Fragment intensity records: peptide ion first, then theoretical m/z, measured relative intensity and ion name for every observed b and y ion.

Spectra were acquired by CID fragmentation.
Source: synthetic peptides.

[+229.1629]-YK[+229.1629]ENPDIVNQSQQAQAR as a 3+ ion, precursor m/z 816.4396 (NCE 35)
374.21:20 "y3"
375.75:10 "b2^2"
440.27:70 "b3^2"
445.25:30 "y4"
497.29:110 "b4^2"
545.82:30 "b5^2"
573.31:40 "y5"
603.33:1000 "b6^2"
659.87:330 "b7^2"
701.37:60 "y6"
709.41:180 "b8^2"
727.87:10 "y13^2"
766.43:110 "b9^2"
788.40:140 "y7"
830.46:100 "b10^2"
873.97:20 "b11^2"
879.53:10 "b3"
916.46:70 "y8"
938.00:50 "b12^2"
993.58:70 "b4"
1002.03:60 "b13^2"
1028.04:20 "y16^2"
1030.50:210 "y9"
1037.55:40 "b14^2"
1101.58:30 "b15^2"
1129.57:110 "y10"
1137.10:80 "b16^2"
1205.66:20 "b6"
1242.65:120 "y11"
1318.74:20 "b7"
1417.81:30 "b8"
1454.73:40 "y13"
1568.78:10 "y14"

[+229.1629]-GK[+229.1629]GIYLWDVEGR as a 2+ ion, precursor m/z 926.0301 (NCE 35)
287.19:11 "b1"
361.18:32 "y3"
381.18:21 "y6^2"
460.25:809 "y4"
519.26:11 "y8^2"
545.85:53 "b6^2"
575.28:117 "y5"
604.31:11 "y10^2"
638.89:74 "b7^2"
644.45:181 "b2"
696.41:1000 "b8^2"
701.47:149 "b3"
745.94:213 "b9^2"
761.36:96 "y6"
782.94:106 "y11^2"
810.46:330 "b10^2"
814.56:234 "b4"
838.97:149 "b11^2"
874.44:181 "y7"
977.62:223 "b5"
1037.51:192 "y8"
1090.70:234 "b6"
1150.59:53 "y9"
1207.61:181 "y10"
1276.78:106 "b7"
1391.81:968 "b8"
1490.88:53 "b9"
1564.87:21 "y11"
1619.92:266 "b10"
1676.94:106 "b11"

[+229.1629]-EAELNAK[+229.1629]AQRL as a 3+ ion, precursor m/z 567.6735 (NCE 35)
359.21:200 "b1"
430.25:100 "b2"
458.30:100 "y6^2"
487.30:100 "y4"
515.32:600 "y7^2"
559.29:700 "b3"
607.86:1000 "b7^2"
636.39:100 "y9^2"
643.38:600 "b8^2"
672.38:1000 "b4"
707.41:700 "b9^2"
786.42:200 "b5"

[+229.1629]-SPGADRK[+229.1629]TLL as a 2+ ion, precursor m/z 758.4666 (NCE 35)
317.20:300 "b1"
414.26:20 "b2"
430.30:210 "y5^2"
471.28:30 "b3"
487.81:20 "y6^2"
523.33:10 "y7^2"
542.31:50 "b4"
551.84:20 "y8^2"
585.85:50 "b7^2"
600.37:370 "y9^2"
636.38:190 "b8^2"
657.34:1000 "b5"
692.92:650 "b9^2"
703.49:330 "y4"
813.44:40 "b6"
859.59:900 "y5"
974.62:30 "y6"
1045.66:30 "y7"
1102.68:30 "y8"
1199.73:430 "y9"

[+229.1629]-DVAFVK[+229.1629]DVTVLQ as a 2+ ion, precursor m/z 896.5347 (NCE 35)
345.20:60 "b1"
444.27:40 "b2"
515.30:40 "b3"
559.85:50 "b6^2"
617.37:450 "b7^2"
662.37:50 "b4"
666.90:240 "b8^2"
717.42:470 "b9^2"
761.44:50 "b5"
766.96:790 "b10^2"
823.50:1000 "b11^2"
1031.63:50 "y7"
1118.70:10 "b6"
1130.70:30 "y8"
1233.72:30 "b7"
1277.77:30 "y9"
1332.79:30 "b8"
1348.80:20 "y10"
1447.87:20 "y11"

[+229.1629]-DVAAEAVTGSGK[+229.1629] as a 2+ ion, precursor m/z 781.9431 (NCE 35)
345.20:410 "b1"
376.28:120 "y1"
424.76:40 "y7^2"
433.30:180 "y2"
444.27:300 "b2"
515.30:520 "b3"
520.33:180 "y3"
524.80:20 "y9^2"
560.31:20 "y10^2"
577.35:560 "y4"
586.34:420 "b4"
609.85:20 "y11^2"
678.40:1000 "y5"
715.38:950 "b5"
786.42:420 "b6"
848.50:680 "y7"
885.49:680 "b7"
977.55:450 "y8"
986.54:290 "b8"
1043.56:90 "b9"
1048.58:490 "y9"
1119.62:480 "y10"
1130.59:100 "b10"
1187.61:40 "b11"
1218.69:230 "y11"

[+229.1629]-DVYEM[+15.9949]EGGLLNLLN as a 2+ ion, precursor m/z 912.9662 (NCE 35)
444.27:182 "b2"
473.27:91 "y4"
586.36:91 "y5"
607.33:273 "b3"
736.37:273 "b4"
813.48:91 "y8"
883.41:273 "b5"
1012.45:273 "b6"
1069.47:182 "b7"
1089.56:91 "y10"
1126.49:273 "b8"
1239.58:728 "b9"
1352.66:1000 "b10"
1466.70:182 "b11"